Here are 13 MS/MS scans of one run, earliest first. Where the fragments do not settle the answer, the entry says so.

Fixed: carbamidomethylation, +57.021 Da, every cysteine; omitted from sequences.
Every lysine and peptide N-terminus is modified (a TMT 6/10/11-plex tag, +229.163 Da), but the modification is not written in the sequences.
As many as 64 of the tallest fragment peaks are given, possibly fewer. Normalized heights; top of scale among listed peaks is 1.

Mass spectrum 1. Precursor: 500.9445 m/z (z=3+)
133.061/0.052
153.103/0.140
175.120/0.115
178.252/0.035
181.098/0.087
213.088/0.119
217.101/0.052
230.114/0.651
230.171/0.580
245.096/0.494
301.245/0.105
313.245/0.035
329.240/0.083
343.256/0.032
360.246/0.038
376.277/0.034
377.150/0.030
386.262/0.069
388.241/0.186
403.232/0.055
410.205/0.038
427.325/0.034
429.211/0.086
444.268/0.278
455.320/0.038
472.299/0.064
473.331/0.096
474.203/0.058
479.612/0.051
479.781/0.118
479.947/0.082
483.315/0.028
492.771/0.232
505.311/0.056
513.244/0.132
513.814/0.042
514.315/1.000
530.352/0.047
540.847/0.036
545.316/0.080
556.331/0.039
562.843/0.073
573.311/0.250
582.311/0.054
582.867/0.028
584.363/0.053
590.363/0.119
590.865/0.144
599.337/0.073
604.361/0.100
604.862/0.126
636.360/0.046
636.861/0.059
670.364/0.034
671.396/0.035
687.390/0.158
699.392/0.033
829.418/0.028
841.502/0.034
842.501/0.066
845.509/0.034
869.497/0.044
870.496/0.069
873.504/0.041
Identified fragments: 133.06: y(1), 213.09: y(2)-NH3, 230.11: y(2), 230.17: cleaved tag, 301.25: a(1), 329.24: b(1), 377.15: y(3), 410.21: y(4)-CH4SO, 444.27: b(2), 474.20: y(4), 479.61: prec-CH4SO^3, 479.95: prec-CH4SO^3 isotope, 505.31: b(5)-H2O^2, 514.32: b(5)^2, 545.32: a(3), 562.84: b(6)^2, 573.31: b(3), 584.36: internal EPK, 636.36: b(7)^2, 636.86: b(7)^2 isotope, 670.36: b(4), 699.39: internal DEPK
Peptide candidates: {"VDEPKPM[+15.9949]PN": "confident"}

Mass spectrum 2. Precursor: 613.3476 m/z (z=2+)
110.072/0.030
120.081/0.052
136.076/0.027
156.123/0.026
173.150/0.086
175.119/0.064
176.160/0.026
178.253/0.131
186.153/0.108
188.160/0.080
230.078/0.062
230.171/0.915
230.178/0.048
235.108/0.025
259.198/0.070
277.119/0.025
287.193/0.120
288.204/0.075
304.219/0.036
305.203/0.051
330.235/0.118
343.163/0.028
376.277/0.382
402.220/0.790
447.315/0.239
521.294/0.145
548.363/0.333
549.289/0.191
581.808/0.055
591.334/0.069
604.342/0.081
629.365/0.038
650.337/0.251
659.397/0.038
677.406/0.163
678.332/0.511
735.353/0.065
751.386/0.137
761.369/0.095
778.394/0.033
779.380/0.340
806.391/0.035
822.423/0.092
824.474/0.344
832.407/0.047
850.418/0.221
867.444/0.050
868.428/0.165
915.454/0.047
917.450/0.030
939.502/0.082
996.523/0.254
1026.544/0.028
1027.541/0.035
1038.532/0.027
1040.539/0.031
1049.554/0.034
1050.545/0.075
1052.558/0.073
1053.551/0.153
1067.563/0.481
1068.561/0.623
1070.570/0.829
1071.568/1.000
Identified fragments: 120.08: F immonium, 230.17: cleaved tag, 259.20: a(1), 287.19: b(1), 376.28: y(1), 402.22: b(2), 447.32: y(2), 521.29: a(3), 548.36: y(3), 549.29: b(3), 604.34: prec-H2O^2, 650.34: a(4), 659.40: y(4)-H2O, 677.41: y(4), 678.33: b(4), 751.39: a(5), 761.37: b(5)-H2O, 779.38: b(5), 822.42: a(6), 824.47: y(5), 832.41: b(6)-H2O, 850.42: b(6), 939.50: y(6)
Peptide candidates: {"GDFETAK": "confident"}

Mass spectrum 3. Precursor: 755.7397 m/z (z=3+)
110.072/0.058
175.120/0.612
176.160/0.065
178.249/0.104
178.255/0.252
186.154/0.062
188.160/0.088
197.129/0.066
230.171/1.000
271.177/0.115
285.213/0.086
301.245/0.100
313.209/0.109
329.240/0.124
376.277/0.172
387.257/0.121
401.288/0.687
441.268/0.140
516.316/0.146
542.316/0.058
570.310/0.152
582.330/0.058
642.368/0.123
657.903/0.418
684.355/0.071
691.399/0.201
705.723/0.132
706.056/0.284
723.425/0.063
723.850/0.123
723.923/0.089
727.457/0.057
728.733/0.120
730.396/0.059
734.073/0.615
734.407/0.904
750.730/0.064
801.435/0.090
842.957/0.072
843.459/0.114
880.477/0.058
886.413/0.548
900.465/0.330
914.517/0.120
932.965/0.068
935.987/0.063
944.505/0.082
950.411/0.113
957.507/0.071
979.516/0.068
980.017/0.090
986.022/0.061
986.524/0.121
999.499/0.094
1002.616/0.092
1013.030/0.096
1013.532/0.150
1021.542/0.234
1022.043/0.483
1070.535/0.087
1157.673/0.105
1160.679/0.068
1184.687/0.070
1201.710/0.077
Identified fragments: 175.12: y(1), 230.17: cleaved tag, 271.18: y(2)-NH3, 401.29: y(3), 441.27: b(2)-CH4SO, 516.32: y(4), 570.31: b(3)-CH4SO, 657.90: y(9)^2, 684.36: b(4)-CH4SO, 730.40: internal QKED, 734.07: prec-CH4SO^3, 734.41: prec-CH4SO^3 isotope, 880.48: y(13)^2, 886.41: b(6)-CH4SO, 935.99: y(14)-NH3^2, 944.51: y(14)^2, 950.41: b(6), 999.50: b(7)-CH4SO, 1002.62: y(6), 1070.54: b(8)-CH4SO, 1184.69: y(8)-NH3, 1201.71: y(8)
Peptide candidates: {"M[+15.9949]QENSDLAQKEDIIR picked at isotope +1": "confident"}

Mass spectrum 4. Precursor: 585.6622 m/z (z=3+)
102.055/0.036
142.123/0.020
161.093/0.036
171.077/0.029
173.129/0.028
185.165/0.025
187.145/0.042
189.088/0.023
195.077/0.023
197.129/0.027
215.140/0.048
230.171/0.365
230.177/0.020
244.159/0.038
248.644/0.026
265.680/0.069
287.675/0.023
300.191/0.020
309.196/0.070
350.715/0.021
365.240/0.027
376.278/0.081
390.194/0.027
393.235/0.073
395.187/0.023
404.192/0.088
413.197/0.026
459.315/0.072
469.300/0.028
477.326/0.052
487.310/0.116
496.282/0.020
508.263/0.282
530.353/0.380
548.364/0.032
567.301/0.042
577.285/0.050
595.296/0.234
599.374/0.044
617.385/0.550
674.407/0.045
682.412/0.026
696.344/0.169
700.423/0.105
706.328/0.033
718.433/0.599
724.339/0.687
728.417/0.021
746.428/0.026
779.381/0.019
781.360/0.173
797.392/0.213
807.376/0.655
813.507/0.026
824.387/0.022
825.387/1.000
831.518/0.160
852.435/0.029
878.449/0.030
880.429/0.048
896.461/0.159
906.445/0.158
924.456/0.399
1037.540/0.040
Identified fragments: -
Peptide candidates: not identified

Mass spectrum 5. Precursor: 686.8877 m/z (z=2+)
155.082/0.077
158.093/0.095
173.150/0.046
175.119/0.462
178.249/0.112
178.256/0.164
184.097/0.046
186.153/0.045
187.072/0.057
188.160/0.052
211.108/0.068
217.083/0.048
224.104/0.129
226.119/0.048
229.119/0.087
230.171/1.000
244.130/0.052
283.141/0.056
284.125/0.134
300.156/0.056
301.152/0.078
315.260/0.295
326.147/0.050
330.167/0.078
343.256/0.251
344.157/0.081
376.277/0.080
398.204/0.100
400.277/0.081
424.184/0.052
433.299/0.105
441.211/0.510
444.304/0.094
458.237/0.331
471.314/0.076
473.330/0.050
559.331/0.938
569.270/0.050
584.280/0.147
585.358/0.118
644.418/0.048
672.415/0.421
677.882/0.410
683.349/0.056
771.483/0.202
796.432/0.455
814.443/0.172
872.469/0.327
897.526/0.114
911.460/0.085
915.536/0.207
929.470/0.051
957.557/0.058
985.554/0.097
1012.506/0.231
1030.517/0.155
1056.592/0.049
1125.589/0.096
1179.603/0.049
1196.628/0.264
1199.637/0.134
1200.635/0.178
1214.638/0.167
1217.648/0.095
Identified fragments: -
Peptide candidates: unidentified

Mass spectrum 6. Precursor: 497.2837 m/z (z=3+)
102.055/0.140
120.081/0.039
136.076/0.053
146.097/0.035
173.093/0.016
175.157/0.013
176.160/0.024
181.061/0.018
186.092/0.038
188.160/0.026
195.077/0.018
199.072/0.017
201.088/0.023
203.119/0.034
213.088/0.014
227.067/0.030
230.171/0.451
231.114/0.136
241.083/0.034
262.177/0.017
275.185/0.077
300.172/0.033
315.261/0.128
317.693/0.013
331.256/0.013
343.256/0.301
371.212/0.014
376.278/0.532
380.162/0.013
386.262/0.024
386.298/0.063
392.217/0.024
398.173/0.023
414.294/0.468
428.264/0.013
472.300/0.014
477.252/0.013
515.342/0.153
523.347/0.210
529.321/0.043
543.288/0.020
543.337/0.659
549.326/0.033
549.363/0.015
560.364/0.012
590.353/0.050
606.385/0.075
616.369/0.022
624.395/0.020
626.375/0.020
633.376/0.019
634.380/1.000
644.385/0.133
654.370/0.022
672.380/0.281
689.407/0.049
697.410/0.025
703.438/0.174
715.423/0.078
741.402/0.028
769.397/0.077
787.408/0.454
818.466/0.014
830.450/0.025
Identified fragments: 102.06: E immonium, 120.08: F immonium, 173.09: internal AE-CO, 201.09: internal AE, 203.12: internal T[-18.0106]F-CO, 213.09: internal DP, 230.17: cleaved tag, 231.11: internal T[-18.0106]F, 262.18: y(2)^2, 315.26: a(1), 343.26: b(1), 376.28: y(1), 386.30: a(2), 414.29: b(2), 515.34: a(3), 523.35: y(2), 543.34: b(3), 606.39: y(3), 644.39: a(4), 654.37: b(4)-H2O, 672.38: b(4), 703.44: y(4), 769.40: b(5)-H2O, 787.41: b(5), 818.47: y(5)
Peptide candidates: {"LAEEDPT[-18.0106]FK": "likely"}

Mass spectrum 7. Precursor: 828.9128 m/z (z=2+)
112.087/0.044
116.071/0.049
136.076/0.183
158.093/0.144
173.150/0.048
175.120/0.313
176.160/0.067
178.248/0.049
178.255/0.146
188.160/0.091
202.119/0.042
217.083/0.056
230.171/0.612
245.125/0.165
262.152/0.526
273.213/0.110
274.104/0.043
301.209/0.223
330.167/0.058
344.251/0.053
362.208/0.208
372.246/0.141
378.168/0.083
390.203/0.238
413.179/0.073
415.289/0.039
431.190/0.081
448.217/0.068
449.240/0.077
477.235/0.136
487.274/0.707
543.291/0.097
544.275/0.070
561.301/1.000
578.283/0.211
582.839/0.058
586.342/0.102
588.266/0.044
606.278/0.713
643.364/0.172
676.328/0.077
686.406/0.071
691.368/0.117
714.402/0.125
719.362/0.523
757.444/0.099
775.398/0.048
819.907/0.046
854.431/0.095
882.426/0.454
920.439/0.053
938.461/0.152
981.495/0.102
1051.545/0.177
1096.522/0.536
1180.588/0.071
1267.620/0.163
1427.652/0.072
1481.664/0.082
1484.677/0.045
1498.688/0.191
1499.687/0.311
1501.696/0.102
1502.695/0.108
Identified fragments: 112.09: R-NH3 immonium, 136.08: Y immonium, 158.09: y(1)-NH3, 175.12: y(1), 217.08: internal SE, 230.17: cleaved tag, 245.13: y(2)-NH3, 262.15: y(2), 274.10: internal GES, 330.17: internal SEI, 362.21: a(1), 378.17: internal YVD, 390.20: b(1), 431.19: y(4)-NH3, 448.22: y(4), 449.24: a(2), 477.24: b(2), 543.29: y(5)-H2O, 544.28: y(5)-NH3, 561.30: y(5), 578.28: a(3), 588.27: b(3)-H2O, 606.28: b(3), 676.33: y(6), 691.37: a(4), 719.36: b(4), 775.40: y(7), 819.91: prec-H2O^2, 854.43: a(5), 882.43: b(5), 938.46: y(8), 981.50: b(6), 1051.55: y(9), 1096.52: b(7), 1180.59: y(10), 1267.62: y(11)
Peptide candidates: {"CSEIYVDLGESR": "confident"}

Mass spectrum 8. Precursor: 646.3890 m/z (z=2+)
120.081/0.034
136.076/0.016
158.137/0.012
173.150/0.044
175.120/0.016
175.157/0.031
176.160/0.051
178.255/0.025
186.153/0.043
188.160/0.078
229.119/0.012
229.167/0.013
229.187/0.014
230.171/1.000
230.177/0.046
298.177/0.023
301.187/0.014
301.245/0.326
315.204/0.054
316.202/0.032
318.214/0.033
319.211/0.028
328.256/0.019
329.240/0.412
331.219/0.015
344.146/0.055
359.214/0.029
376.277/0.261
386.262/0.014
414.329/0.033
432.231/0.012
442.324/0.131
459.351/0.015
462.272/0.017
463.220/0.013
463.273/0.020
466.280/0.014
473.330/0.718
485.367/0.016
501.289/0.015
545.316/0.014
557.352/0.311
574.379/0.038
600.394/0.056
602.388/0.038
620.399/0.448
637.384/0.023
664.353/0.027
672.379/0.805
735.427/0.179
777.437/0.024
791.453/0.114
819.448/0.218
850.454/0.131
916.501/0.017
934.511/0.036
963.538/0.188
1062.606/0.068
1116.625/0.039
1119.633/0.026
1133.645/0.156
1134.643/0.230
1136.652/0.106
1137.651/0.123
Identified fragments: 120.08: F immonium, 229.12: internal ID, 230.17: cleaved tag, 301.25: a(1), 329.24: b(1), 344.15: internal IDD, 359.21: y(4)-H2O^2, 376.28: y(1), 414.33: a(2), 442.32: b(2), 473.33: y(2), 557.35: b(3), 602.39: y(3)-H2O, 620.40: y(3), 637.38: prec-H2O^2, 672.38: b(4), 735.43: y(4), 791.45: a(5), 819.45: b(5), 850.45: y(5), 916.50: b(6), 963.54: y(6)
Peptide candidates: {"VIDDFPK": "confident"}

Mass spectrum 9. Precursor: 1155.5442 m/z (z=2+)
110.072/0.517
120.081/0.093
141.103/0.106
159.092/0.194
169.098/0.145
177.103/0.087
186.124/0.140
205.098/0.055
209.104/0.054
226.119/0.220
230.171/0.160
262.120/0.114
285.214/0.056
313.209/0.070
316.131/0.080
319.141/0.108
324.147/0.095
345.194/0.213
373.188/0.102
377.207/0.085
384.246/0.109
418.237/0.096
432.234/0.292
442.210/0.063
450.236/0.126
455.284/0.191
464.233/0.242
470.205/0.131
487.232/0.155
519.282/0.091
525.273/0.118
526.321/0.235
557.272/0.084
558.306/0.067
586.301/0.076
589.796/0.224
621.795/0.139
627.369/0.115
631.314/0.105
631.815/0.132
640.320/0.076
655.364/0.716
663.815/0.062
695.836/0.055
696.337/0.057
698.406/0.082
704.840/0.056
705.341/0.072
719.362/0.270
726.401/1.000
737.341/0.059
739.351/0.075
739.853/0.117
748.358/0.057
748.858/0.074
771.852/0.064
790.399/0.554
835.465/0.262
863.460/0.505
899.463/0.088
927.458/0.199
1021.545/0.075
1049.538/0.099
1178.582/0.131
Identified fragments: 110.07: H immonium, 120.08: F immonium, 159.09: W immonium, 226.12: internal PAG, 230.17: cleaved tag, 319.14: internal GFN, 373.19: internal PAGF, 377.21: b(1), 384.25: b(2)-CH4SO, 455.28: b(3)-CH4SO, 487.23: internal PAGFN, 519.28: b(3), 526.32: b(4)-CH4SO, 586.30: internal PAGFNV, 621.80: b(9)^2, 655.36: b(5)-CH4SO, 719.36: b(5), 726.40: b(6)-CH4SO, 790.40: b(6), 863.46: b(7)-CH4SO, 899.46: a(7), 927.46: b(7), 1049.54: b(8)-CH4SO, 1178.58: b(9)-CH4SO
Peptide candidates: {"M[+15.9949]AAAEAHWETESPAGFNVF": "likely"}

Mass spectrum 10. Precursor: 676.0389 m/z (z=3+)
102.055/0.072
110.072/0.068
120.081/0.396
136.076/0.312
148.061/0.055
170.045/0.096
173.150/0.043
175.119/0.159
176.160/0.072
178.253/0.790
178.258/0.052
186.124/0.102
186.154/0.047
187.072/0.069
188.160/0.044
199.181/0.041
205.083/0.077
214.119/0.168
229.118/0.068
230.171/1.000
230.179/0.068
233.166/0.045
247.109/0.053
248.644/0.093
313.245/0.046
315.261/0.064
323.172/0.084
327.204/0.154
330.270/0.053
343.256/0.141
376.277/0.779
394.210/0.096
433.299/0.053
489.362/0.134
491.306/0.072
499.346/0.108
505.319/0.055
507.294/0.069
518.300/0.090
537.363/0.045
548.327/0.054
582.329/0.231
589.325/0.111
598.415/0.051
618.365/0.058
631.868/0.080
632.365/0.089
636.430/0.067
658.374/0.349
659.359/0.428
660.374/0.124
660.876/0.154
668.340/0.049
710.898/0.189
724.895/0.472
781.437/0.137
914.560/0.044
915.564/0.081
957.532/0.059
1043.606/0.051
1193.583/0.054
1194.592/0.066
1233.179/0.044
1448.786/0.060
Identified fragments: 102.06: E immonium, 120.08: F immonium, 148.06: y(1), 187.07: y(2)-H2O, 205.08: y(2), 230.17: cleaved tag, 518.30: b(4)^2, 582.33: b(5)^2, 631.87: b(6)^2, 632.37: b(6)^2 isotope, 660.37: b(7)^2, 660.88: b(7)^2 isotope, 724.90: b(8)^2, 781.44: b(9)^2, 1448.79: b(8)
Peptide candidates: {"W[+3.9949]KEEQVGELFIGE": "probable"}

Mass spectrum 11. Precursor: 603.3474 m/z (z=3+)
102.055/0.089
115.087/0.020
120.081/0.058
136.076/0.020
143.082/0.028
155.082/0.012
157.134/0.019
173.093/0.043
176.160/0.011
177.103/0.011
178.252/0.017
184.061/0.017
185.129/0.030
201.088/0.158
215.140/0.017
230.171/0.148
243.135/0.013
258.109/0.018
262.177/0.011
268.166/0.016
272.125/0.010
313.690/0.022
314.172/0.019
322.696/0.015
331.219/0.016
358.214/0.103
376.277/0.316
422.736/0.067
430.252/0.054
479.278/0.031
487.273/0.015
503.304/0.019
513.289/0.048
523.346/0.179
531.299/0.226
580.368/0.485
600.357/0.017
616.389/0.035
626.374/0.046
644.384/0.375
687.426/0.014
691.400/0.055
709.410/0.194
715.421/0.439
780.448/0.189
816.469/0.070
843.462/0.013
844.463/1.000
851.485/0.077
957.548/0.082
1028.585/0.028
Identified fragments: 102.06: E immonium, 115.09: internal AA-CO, 120.08: F immonium, 143.08: internal AA, 155.08: internal AT-H2O, 157.13: internal IA-CO, 173.09: internal AT, 185.13: internal IA, 201.09: internal AE, 215.14: internal TI, 230.17: cleaved tag, 243.14: internal EL, 258.11: internal AQ[+0.9840]G, 262.18: y(2)^2, 272.13: internal AAQ[+0.9840], 314.17: internal IAE, 331.22: a(1), 376.28: y(1), 430.25: b(2), 503.30: a(3), 513.29: b(3)-H2O, 523.35: y(2), 531.30: b(3), 580.37: y(3), 616.39: a(4), 626.37: b(4)-H2O, 644.38: b(4), 687.43: a(5), 691.40: y(4)-H2O, 709.41: y(4), 715.42: b(5), 780.45: y(5), 816.47: a(6), 844.46: b(6), 851.49: y(6), 957.55: b(7), 1028.59: b(8)
Peptide candidates: {"EATIAELAAQ[+0.9840]GFK": "confident"}

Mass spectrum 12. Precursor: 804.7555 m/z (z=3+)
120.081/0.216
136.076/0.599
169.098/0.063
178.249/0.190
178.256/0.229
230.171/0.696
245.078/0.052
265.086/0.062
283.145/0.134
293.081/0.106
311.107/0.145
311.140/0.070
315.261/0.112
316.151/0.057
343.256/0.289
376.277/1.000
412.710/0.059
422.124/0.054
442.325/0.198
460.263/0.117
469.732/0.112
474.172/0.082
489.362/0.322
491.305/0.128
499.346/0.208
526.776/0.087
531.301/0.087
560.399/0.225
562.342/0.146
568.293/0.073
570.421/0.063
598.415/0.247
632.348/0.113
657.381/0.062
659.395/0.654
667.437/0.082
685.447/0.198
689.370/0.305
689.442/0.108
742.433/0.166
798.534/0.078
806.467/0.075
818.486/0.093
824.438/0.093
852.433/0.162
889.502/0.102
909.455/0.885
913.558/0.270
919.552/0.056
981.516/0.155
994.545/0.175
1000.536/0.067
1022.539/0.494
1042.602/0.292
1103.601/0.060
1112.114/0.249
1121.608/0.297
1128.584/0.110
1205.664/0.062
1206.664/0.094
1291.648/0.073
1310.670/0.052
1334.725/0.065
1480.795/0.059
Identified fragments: 120.08: F immonium, 136.08: Y immonium, 230.17: cleaved tag, 265.09: internal M[+31.9898]E-CO, 283.15: internal YF-CO, 293.08: internal M[+31.9898]E, 311.11: internal FM[+31.9898], 311.14: internal YF, 376.28: y(1), 422.12: internal M[+31.9898]EE, 460.26: b(2), 474.17: internal YFM[+31.9898], 489.36: y(2), 531.30: b(3), 560.40: y(3), 632.35: b(4), 689.37: b(5), 689.44: y(4), 818.49: y(5), 824.44: a(6), 852.43: b(6), 909.46: b(7), 981.52: y(6), 994.55: a(8), 1022.54: b(8), 1103.60: b(9)-H2O, 1121.61: b(9), 1128.58: y(7), 1291.65: y(8)
Peptide candidates: {"TEATGYGLVYFM[+31.9898]EEALK": "probable"}

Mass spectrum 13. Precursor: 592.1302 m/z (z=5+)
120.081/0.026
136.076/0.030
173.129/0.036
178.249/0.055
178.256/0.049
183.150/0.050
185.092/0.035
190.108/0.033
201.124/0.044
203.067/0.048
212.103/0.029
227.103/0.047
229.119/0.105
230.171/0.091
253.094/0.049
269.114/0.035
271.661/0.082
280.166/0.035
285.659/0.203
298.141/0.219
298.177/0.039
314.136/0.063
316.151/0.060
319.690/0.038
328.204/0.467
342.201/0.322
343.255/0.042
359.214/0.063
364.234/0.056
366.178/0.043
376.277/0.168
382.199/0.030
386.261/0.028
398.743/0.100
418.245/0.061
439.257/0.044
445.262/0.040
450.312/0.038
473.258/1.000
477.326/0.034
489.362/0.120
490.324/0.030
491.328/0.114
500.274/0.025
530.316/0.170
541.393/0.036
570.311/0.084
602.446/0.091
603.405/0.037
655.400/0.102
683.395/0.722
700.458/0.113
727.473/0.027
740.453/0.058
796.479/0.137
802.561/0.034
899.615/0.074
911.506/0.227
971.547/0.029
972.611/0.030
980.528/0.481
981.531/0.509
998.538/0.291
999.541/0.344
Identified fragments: -
Peptide candidates: none found

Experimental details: Sample: Desulfitobacterium hafniense DCB-2. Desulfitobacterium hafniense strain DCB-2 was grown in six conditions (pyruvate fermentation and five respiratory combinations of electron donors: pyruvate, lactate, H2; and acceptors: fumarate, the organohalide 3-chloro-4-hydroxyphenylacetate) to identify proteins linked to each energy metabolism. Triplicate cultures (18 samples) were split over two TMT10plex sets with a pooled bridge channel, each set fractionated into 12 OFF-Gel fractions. Experimental condition: strain: DCB-2; material: cells; extract: OFF-Gel peptide fraction; fraction: 01. Digestion was done with trypsin. Precursors were fragmented using HCD; instrument: Orbitrap Fusion Lumos.